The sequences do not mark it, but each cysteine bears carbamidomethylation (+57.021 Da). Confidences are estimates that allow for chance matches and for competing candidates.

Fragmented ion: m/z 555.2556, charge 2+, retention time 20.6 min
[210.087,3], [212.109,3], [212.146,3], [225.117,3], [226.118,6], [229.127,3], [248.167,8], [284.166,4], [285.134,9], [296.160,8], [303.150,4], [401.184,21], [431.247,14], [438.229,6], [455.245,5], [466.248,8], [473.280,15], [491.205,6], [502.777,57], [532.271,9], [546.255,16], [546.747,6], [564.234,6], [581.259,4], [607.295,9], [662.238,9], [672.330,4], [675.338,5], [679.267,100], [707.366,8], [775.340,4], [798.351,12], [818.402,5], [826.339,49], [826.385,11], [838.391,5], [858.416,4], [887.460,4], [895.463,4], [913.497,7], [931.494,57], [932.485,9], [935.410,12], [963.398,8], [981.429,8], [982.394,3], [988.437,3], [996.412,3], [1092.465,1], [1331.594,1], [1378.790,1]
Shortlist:
1) REDYDFHK [0.95]
Molecular formula: C49H68N14O16; Calculated mass: 1108.4938 Da; Precursor error: +2.6 ppm; Share of listed intensity explained: 42%; Cleavages seen: 5 of 7; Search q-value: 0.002; Neutral mass: 1108.497 Da; Order taken from the database: R1-D3
Peaks accounted for: {"internal-FH": 285.134, "b3": 401.184, "y3": 431.247, "precursor-H2O^2": 546.255, "precursor-NH3^2": 546.747, "b4": 564.234, "b5-NH3": 662.238, "b5": 679.267, "b6": 826.339, "b7": 963.398}

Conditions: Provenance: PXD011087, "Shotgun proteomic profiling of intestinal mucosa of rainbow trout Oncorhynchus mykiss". Sample from Oncorhynchus mykiss. The sample: material: posterior intestinal mucosa; treatment: Yersinia ruckeri biotype 2 (A7959-11) bath exposure; time: 3 days post exposure; extract: FASP tryptic digest. The protease here was trypsin. Mass spectrometer: TripleTOF 5600.